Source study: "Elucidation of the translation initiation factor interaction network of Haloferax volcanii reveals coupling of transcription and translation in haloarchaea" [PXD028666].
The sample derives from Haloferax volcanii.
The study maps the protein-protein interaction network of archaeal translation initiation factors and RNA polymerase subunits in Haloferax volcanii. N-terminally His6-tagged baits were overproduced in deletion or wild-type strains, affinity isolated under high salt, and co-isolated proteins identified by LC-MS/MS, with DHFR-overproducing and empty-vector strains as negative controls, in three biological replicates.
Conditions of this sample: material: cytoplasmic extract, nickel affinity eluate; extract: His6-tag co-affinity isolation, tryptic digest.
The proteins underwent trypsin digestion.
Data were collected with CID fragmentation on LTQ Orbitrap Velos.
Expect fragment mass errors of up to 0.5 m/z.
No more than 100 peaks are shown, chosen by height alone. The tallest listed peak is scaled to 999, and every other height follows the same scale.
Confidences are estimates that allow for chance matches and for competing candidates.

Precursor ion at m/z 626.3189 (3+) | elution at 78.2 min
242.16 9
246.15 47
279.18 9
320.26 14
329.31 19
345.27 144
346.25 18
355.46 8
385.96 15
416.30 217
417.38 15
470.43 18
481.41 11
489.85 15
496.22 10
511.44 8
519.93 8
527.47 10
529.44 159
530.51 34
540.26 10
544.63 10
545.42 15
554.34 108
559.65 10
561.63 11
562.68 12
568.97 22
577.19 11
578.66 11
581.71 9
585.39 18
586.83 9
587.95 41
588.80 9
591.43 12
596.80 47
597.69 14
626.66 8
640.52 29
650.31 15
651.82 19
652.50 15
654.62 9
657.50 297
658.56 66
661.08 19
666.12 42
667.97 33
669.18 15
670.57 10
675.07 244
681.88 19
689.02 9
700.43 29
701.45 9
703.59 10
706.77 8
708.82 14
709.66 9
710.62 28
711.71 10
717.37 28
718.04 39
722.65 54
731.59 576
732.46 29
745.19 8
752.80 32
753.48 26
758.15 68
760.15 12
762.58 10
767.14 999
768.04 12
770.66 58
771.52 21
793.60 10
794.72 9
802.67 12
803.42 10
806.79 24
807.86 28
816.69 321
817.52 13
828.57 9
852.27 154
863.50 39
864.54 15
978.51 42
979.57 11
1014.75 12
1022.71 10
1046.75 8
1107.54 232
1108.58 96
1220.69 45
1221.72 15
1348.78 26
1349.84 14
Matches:
#1 RVVDDDYDEIQIAVAR (0.99)
Modifications: none | Formula: C80H129N23O29 | Monoisotopic mass: 1875.9327 Da | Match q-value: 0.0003 | Protein match: Molybdenum cofactor biosynthesis protein (JK351_04385, A0A8T5CVB5) | Observed mass: 1875.935 Da | Residues the ladder does not order: R1-D6, A15-R16
Annotation:
b13 2+	767.14
b12 2+	731.59
b14 2+	816.69
y6	657.50
b11 2+	675.07
b9	1107.54
y4	416.30
y5	529.44
b15 2+ or y15-H2O 2+	852.27
y3	345.27
b9 2+	554.34
b9 13C	1108.58
y6 13C	658.56
y7	770.66
y2	246.15
b10	1220.69
b8	978.51
b7	863.50
y5 13C	530.51
y6-NH3	640.52
b6	700.43
b11	1348.78
y7 13C	771.52
y4 13C	417.38
b10 13C	1221.72
b7 13C	864.54
b11 13C	1349.84
b8 13C	979.57
b6 13C	701.45